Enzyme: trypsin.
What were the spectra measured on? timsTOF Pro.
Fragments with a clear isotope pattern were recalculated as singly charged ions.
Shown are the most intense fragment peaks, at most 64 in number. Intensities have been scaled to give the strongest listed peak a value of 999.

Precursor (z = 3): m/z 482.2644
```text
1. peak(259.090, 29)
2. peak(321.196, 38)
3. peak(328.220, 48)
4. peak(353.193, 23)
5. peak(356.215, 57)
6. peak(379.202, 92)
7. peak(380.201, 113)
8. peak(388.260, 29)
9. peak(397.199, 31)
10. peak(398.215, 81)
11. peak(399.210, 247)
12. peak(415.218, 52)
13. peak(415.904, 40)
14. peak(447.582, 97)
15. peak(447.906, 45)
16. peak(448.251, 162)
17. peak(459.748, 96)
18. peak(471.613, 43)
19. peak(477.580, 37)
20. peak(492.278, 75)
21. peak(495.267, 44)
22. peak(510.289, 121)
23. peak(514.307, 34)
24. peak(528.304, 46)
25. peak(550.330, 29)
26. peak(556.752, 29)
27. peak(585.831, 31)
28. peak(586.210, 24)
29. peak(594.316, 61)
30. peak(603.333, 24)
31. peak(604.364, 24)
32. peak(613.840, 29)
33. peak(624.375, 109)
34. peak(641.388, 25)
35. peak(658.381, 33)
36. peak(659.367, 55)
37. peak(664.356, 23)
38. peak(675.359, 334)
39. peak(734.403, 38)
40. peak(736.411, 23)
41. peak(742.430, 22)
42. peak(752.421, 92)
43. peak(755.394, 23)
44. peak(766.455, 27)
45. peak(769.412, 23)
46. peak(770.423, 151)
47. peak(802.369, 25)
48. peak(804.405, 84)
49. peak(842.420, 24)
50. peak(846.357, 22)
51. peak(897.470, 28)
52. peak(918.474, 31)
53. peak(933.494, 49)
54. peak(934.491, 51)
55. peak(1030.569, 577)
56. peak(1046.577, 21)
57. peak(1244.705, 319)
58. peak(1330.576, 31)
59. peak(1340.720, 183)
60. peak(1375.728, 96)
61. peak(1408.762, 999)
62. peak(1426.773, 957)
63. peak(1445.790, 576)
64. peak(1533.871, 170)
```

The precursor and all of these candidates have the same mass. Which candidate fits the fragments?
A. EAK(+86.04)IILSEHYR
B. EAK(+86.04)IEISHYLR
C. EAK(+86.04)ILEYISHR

The answer is C. Matched b and y ion counts: 8 for A, 7 for B and 13 for C.

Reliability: very likely
Peak annotations: 1030.569: y(8) | 675.359: y(5) | 1244.705: y(9) | 399.210: y(3) | 770.423: b(6) | 510.289: b(4)-18 | 752.421: b(6)-18 | 804.405: y(6) | 415.218: b(3) | 934.491: b(7) 13C | 933.494: b(7) | 528.304: b(4) | 495.267: y(4)-17 | 321.196: b(5)^2 | 658.381: y(10)^2 | 641.388: b(5) | 1046.577: b(8)